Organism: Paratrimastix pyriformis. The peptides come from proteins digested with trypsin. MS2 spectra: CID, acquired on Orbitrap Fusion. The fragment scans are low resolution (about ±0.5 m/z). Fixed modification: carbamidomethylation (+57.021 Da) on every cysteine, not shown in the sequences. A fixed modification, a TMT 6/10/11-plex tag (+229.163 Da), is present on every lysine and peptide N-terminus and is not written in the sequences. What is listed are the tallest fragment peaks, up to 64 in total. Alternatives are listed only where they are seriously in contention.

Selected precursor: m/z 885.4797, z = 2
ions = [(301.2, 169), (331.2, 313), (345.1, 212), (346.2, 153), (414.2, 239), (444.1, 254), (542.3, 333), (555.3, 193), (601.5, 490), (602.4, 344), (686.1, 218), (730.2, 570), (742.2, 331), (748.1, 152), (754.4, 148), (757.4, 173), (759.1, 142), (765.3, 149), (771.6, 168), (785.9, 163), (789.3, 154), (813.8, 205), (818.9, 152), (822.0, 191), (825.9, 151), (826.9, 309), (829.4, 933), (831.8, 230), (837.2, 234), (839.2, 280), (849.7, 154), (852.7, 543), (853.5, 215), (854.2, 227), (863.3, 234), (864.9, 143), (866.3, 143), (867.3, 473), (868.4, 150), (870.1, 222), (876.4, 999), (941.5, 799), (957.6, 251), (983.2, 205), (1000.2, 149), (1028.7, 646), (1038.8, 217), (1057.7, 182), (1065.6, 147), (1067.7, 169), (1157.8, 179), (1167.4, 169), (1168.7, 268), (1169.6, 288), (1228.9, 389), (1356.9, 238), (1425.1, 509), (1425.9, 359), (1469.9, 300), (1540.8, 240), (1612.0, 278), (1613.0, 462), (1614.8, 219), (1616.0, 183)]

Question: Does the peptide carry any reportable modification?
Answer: No, nothing to report.

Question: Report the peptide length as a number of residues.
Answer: 14 residues long.

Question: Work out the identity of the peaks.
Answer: 301.2 b1, 331.2 y3, 414.2 b2, 542.3 b3, 742.2 y6, 829.4 b6, 876.4 precursor-H2O(2+), 941.5 y8, 957.6 b7, 1028.7 b8, 1157.8 y10, 1228.9 y11, 1356.9 y12, 1469.9 y13

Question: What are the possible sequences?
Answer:
- ALQATDQAPQWVGR - 99%